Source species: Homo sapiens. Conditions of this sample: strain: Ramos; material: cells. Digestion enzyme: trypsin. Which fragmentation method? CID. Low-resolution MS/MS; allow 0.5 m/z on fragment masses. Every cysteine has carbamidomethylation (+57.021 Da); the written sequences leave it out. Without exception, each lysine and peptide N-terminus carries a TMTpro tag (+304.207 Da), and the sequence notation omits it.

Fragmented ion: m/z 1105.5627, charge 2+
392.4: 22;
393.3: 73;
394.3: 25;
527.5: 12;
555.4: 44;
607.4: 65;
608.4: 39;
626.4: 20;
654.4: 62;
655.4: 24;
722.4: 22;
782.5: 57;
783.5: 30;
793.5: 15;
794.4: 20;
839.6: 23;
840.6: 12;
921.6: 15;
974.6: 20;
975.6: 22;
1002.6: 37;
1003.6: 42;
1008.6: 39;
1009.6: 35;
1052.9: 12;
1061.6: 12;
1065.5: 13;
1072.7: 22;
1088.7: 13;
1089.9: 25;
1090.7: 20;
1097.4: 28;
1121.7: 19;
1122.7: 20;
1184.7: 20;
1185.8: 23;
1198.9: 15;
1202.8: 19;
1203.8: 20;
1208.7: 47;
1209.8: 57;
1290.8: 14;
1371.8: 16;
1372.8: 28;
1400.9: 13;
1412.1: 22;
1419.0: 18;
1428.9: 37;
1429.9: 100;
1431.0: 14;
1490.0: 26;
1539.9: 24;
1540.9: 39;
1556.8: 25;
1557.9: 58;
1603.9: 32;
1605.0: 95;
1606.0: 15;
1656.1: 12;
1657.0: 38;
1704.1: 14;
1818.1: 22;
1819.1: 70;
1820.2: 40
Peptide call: SYVQGYSLSQADVDAFR [99%]
Modifications: only the fixed ones
Mass error: +6.0 ppm
Cleavages seen: 13 of 16
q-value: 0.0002
Order not fixed by the main ion series: V13-D14, A15-R17
What each peak is: 392.4 is b1, 393.3 is y3, 394.3 is y3 13C, 527.5 is a2, 555.4 is b2, 607.4 is y5, 626.4 is a3, 654.4 is b3, 655.4 is b3 13C, 722.4 is y6, 782.5 is b4, 783.5 is b4 13C, 793.5 is y7, 839.6 is b5, 840.6 is b5 13C, 921.6 is y8, 974.6 is a6, 1002.6 is b6, 1008.6 is y9, 1061.6 is a7, 1072.7 is b7-NH3, 1121.7 is y10, 1184.7 is b8-H2O, 1185.8 is b8-NH3, 1202.8 is b8, 1208.7 is y11, 1371.8 is y12, 1400.9 is b10-NH3, 1428.9 is y13, 1556.8 is y14, 1603.9 is b12, 1818.1 is b14, 1819.1 is y16, 1820.2 is y16 13C